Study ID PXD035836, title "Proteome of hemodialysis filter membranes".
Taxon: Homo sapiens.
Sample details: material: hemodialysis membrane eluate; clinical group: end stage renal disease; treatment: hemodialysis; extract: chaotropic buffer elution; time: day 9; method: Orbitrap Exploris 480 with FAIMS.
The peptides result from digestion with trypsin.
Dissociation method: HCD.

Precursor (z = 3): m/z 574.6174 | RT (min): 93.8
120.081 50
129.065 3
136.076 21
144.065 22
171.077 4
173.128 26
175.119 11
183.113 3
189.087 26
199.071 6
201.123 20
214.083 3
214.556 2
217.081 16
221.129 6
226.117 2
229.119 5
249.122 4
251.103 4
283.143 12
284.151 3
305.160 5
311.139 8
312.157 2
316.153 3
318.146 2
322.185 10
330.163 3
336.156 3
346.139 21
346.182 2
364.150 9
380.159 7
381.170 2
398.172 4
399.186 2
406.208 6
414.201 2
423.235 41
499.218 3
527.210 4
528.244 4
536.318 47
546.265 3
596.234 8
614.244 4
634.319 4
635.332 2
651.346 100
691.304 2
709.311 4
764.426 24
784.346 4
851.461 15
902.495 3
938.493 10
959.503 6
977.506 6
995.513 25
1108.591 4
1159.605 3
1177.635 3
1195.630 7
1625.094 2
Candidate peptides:
* DTFYSLGSSLDITFR, 0.99
PTMs: none | Formula: C78H116N18O26 | Precursor error: -0.3 ppm | Intensity explained: 88% | Bonds covered: 13 of 14 | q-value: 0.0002 | Order not fixed by the main ion series: D1-T2
Peaks accounted for: immonium F at 120.081, immonium Y at 136.076, int(SL-CO) at 173.128, y1 at 175.119, int(SL-H2O) at 183.113, a2 at 189.087, b2-H2O at 199.071, int(SL) at 201.123, b2 at 217.081, int(TF-CO) at 221.129, int(LD) at 229.119, int(TF) at 249.122, int(YS) at 251.103, int(FY-CO) at 283.143, y2-NH3 at 305.160, int(FY) at 311.139, int(DIT-H2O) at 312.157, y2 at 322.185, int(DIT) at 330.163, a3 at 336.156, b3-H2O at 346.139, b3 at 364.150, int(FYS-H2O) at 380.159, int(FYS) at 398.172, y3-NH3 at 406.208, y3 at 423.235, a4 at 499.218, b4 at 527.210, y4 at 536.318, b5-H2O at 596.234, b5 at 614.244, y5-NH3 at 634.319, y5 at 651.346, b6-H2O at 709.311, y6 at 764.426, b7 at 784.346, y7 at 851.461, y8 at 938.493, y9-H2O at 977.506, y9 at 995.513, y10 at 1108.591, y11 at 1195.630